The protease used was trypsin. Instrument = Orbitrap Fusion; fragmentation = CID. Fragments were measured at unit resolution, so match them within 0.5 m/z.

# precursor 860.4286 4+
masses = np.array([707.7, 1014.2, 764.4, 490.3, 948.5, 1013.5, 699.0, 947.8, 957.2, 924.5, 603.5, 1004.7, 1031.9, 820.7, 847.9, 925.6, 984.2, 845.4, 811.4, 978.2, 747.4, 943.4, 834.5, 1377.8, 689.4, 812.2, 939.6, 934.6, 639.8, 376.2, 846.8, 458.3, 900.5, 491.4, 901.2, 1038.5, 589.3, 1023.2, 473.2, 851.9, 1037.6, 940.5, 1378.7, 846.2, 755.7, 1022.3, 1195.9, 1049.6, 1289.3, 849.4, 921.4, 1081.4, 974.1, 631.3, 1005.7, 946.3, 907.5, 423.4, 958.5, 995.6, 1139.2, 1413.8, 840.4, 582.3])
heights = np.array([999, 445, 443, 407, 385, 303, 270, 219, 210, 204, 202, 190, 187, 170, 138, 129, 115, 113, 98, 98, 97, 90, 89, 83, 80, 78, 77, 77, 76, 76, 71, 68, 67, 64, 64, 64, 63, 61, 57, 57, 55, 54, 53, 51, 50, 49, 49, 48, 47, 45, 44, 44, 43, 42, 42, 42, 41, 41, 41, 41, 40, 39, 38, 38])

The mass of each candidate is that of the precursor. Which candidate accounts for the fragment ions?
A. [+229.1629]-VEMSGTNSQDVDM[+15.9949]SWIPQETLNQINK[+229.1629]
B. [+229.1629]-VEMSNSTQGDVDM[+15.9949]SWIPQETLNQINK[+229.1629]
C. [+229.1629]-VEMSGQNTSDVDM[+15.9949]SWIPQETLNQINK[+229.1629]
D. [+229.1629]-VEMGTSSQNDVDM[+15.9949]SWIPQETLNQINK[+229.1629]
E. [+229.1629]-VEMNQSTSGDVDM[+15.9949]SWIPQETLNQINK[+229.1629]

Option: D; peptide: [+229.1629]-VEMGTSSQNDVDM[+15.9949]SWIPQETLNQINK[+229.1629]. Looking at matched b and y ions, we get 18 for A, 17 for B, 17 for C, 21 for D and 16 for E.

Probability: 0.99
Marked peaks: 707.7 (y10^2), 764.4 (y11^2), 490.3 (y2), 1013.5 (b16^2), 957.2 (b15^2), 603.5 (y3), 1004.7 (b16-H2O^2), 1031.9 (y15^2), 820.7 (b13^2), 845.4 (y5), 811.4 (b13-H2O^2), 747.4 (b5), 834.5 (b6), 1377.8 (b11), 689.4 (b11^2), 376.2 (y1), 458.3 (b2), 900.5 (y13^2), 491.4 (y2+i), 589.3 (b3), 1378.7 (b11+i), 1049.6 (b8), 921.4 (b7), 974.1 (y14^2), 423.4 (y5^2), 958.5 (y6), 1413.8 (y10)